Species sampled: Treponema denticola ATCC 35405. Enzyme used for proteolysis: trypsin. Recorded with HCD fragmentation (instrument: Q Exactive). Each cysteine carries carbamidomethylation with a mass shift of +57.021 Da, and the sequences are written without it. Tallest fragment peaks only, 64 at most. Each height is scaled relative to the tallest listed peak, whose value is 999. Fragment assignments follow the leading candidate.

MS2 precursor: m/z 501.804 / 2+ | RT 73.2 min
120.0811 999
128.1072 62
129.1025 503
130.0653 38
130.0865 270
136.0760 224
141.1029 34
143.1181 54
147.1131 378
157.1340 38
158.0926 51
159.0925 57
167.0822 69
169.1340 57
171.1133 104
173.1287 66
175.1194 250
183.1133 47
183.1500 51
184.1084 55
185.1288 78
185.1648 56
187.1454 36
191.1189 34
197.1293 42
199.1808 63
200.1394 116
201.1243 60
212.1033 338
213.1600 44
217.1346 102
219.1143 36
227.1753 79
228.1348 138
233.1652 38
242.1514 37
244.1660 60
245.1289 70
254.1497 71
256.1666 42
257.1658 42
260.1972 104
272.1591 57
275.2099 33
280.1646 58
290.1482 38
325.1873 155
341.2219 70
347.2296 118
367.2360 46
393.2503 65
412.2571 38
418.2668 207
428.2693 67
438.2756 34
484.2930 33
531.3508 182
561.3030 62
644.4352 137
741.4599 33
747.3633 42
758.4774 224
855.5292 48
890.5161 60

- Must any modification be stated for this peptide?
  No, none to report.

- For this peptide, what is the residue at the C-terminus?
  K, that is, lysine.

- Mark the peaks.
  147.1131 (y1 +K) | 260.1972 (y2 +I) | 347.2296 (y3 +S) | 418.2668 (y4 +A) | 531.3508 (y5 +I) | 644.4352 (y6 +I) | 758.4774 (y7 +N) | 855.5292 (y8 +P) | 428.2693 (y8²⁺) | 245.1289 (b2 +FP) | 129.1025 (y1-H2O) | 130.0865 (y1-NH3) | 201.1243 (y4-NH3²⁺) | 217.1346 (a2) | 157.1340 (internal IA-CO) | 184.1084 (internal PN-CO) | 185.1288 (internal IA) | 199.1808 (internal II-CO) | 200.1394 (internal NI-CO) | 212.1033 (internal PN) | 227.1753 (internal II) | 228.1348 (internal NI) | 254.1497 (internal IAS-H2O) | 272.1591 (internal IAS) | 325.1873 (internal PNI) | 341.2219 (internal NII) | 412.2571 (internal NIIA) | 120.0811 (imm F)

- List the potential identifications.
  FPNIIASIK
Probability: 99%

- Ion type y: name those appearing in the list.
  y1, y2, y3, y4, y5, y6, y7 and y8.

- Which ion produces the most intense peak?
  The ion at m/z 120.0811 is imm F, corresponding to the immonium ion of phenylalanine.